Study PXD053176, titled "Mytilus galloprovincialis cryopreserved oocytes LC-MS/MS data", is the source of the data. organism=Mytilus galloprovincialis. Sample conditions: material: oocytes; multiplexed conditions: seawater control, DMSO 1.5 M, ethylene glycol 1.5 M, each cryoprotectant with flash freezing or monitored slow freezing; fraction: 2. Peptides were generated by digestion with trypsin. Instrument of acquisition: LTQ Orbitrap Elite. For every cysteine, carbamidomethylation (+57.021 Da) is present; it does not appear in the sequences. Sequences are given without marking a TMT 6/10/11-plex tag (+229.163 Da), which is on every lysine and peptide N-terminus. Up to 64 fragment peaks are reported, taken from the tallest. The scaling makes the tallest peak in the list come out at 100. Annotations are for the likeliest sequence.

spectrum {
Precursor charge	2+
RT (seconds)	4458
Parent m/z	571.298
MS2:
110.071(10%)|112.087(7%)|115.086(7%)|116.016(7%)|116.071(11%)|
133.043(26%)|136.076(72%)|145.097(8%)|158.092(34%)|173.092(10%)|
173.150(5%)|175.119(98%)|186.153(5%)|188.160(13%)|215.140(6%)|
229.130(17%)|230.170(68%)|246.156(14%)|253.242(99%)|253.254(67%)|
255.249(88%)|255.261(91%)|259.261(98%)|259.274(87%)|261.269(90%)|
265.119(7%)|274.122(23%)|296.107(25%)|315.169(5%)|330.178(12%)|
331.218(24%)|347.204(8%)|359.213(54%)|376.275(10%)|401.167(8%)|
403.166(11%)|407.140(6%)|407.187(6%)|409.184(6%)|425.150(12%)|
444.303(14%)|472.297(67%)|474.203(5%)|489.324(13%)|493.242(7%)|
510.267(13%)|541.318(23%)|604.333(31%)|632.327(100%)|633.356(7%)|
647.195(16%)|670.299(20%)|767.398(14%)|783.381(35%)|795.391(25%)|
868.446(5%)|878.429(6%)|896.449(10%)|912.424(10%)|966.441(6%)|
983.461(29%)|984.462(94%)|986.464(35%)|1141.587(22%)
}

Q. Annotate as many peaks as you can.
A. 175.12 y1 +R, 246.16 y2 +A, 347.20 y3 +T, 510.27 y4 +Y, 670.30 y5 +C, 783.38 y6 +L, 359.21 b1 +E, 472.30 b2 +L, 632.33 b3 +C, 795.39 b4 +Y, 158.09 y1-NH3, 229.13 y2-NH3, 330.18 y3-NH3, 493.24 y4-NH3, 878.43 b5-H2O, 331.22 a1, 444.30 a2, 604.33 a3, 767.40 a4, 1141.59 prec, 407.14 internal CYT-H2O, 425.15 internal CYT, 112.09 imm(R-NH3), 133.04 imm(C(cam)), 136.08 imm(Y), 230.17 tag ion

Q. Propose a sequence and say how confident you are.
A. ELCYTAR (prob. 0.99)

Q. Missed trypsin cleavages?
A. Missed cleavages: none.

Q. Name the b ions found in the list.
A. b1, b2, b3 and b4.

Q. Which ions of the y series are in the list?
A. y1, y2, y3, y4, y5 and y6.